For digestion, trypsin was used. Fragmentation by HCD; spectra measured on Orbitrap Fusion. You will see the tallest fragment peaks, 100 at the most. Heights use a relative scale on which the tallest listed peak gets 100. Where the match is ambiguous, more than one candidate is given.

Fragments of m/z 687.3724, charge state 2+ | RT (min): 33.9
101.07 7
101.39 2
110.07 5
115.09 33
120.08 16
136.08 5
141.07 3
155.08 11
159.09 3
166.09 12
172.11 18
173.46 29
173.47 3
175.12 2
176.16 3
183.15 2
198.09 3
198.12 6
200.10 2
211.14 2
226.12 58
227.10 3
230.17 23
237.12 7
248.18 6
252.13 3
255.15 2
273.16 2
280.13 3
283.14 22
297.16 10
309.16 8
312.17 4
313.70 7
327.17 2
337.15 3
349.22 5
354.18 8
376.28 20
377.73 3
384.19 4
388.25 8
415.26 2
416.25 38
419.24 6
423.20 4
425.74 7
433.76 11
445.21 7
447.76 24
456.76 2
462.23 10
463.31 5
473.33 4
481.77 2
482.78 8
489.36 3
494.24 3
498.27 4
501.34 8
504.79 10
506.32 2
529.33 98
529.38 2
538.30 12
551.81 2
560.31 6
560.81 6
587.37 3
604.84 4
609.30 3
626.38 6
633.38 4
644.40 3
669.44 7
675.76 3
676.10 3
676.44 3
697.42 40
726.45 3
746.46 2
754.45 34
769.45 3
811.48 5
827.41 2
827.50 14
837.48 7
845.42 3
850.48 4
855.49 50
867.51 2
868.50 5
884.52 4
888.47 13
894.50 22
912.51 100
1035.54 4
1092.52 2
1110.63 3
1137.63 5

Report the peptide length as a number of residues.
A total of 11 residues.

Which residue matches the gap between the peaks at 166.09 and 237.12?
The gap equals 71.03 and corresponds to alanine (A), which has a residue mass of 71.04.

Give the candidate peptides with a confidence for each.
[TMT6plex]-WLPAGTGPQAF (99%)

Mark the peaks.
imm. Q 101.07 | imm. F 120.08 | internal-GP 155.08 | imm. W 159.09 | y1 166.09 | internal-QA-CO 172.11 | internal-LP-CO 183.15 | internal-PQ-CO 198.12 | internal-QA 200.10 | internal-LP 211.14 | internal-PQ 226.12 | whole tag 230.17 | y2 237.12 | internal-GPQ 283.14 | internal-PQA 297.16 | internal-PAGT 327.17 | internal-GPQA 354.18 | internal-TGPQ 384.19 | a1 388.25 | b1 416.25 | y4-NH3 445.21 | y4 462.23 | a2 501.34 | b2 529.33 | b3 626.38 | b4 697.42 | a5 726.45 | b5 754.45 | y9-H2O 827.41 | a6 827.50 | b6-H2O 837.48 | y9 845.42 | b6 855.49 | a7 884.52 | b7-H2O 894.50 | b7 912.51 | b9 1137.63

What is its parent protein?
Vasodilator-stimulated phosphoprotein (VASP, P50552), residues 23 to 33.

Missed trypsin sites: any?
None present.